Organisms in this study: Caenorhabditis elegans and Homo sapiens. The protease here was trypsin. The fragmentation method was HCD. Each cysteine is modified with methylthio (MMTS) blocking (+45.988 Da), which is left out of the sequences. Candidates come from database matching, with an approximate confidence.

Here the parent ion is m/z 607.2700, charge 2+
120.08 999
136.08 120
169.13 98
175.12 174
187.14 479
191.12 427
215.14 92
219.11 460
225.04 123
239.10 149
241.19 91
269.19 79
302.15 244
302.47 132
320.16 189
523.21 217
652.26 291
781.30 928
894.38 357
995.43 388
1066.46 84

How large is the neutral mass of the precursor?
A neutral mass of 1212.525 Da follows from (m/z − 1.00728) × 2.

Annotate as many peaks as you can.
mz,ion
120.08,Imm-F
781.30,y6
187.14,int TI-CO
219.11,b2
191.12,a2
995.43,y8
894.38,y7
652.26,y5
302.15,b3-H2O
523.21,y4
320.16,b3
175.12,y1
215.14,int TI
1066.46,y9

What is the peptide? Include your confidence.
FATIEECQAR
Confidence: almost certain, 99%